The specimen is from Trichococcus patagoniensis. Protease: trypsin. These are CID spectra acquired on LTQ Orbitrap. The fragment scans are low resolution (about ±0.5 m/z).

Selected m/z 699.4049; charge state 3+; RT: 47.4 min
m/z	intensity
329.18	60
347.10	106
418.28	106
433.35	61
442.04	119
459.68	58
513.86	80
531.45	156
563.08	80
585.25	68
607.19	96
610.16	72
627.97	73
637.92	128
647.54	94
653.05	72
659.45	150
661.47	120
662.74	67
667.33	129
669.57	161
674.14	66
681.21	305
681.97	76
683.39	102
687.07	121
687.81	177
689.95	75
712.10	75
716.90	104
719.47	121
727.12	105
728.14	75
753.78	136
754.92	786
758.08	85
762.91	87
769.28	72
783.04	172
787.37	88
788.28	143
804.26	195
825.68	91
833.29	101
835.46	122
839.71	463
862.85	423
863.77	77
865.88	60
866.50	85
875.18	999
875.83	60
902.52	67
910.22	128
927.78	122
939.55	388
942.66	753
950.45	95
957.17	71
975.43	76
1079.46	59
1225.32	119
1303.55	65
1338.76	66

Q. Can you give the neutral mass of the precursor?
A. The expression (m/z − 1.00728) × 3 evaluates to 2095.193 Da.

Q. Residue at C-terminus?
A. Lysine (K).

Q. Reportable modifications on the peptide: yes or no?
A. No modifications to list.

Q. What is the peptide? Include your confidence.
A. VITINKAQLDELVQLAEAK
Estimated confidence: 99%
Lower-ranked matches: nothing close

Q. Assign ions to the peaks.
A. y3-H2O+ = 329.18; y3+ = 347.10; y4+ = 418.28; y5+ = 531.45; y6+ = 659.45; b6+ = 669.57; b13++ = 719.47; y15++ = 835.46; b15++ = 839.71; b16-H2O++ = 866.50; b16++ = 875.83; y17++ = 942.66; b12+ = 1338.76

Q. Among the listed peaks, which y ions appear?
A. y3, y4, y5, y6, y15 and y17.

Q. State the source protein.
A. Putative dehydrogenase (C8U37_12010, A0A2T5ID73), residues 95 to 113.

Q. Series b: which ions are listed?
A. b6, b12, b13, b15 and b16.

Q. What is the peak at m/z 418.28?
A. The peak at m/z 418.28 belongs to y4+, i.e. the last 4 residues (AEAK), charge 1+.